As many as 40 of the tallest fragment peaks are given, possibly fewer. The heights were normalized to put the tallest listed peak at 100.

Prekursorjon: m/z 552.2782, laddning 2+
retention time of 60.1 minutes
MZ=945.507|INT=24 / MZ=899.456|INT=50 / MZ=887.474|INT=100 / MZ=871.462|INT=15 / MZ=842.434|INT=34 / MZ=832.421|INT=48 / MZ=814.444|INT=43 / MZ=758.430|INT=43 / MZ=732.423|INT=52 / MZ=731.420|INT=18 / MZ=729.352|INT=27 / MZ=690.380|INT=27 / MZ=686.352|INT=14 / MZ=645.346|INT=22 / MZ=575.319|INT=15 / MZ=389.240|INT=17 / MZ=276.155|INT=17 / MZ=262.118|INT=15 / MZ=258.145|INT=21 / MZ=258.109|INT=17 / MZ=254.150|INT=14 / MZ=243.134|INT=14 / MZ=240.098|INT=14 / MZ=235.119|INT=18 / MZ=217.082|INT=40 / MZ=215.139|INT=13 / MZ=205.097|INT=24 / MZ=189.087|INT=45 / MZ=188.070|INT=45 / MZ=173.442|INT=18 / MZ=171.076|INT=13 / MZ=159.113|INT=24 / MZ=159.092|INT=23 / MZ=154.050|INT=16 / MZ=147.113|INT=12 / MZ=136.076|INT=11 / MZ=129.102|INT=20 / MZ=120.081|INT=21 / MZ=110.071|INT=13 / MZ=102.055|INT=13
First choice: SEELRNLGW - confident, 99%
Modified residues: none
Calculated monoisotopic mass: 1102.5407 Da
Mass error: +1.0 ppm
Share of listed intensity explained: 50%
Bonds covered: 6 of 8
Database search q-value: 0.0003
Protein match: Histone-lysine N-methyltransferase SETD2 (SETD2, Q9BYW2)
Residues: 1252-1260
Order not fixed by the main ion series: S1-E2, R5-N6
Identified fragments: 102.055 E immonium, 159.092 W immonium, 189.087 a2, 205.097 y1, 215.139 internal EL-CO, 217.082 b2, 243.134 internal EL, 262.118 y2, 645.346 y5, 729.352 b6, 758.430 y6, 814.444 a7, 842.434 b7, 871.462 a8, 887.474 y7, 899.456 b8

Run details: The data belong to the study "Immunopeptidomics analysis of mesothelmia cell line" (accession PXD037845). Derived from Homo sapiens. Keep in mind that nobody digested this sample with a protease before measuring it. MS instrument: Orbitrap Fusion.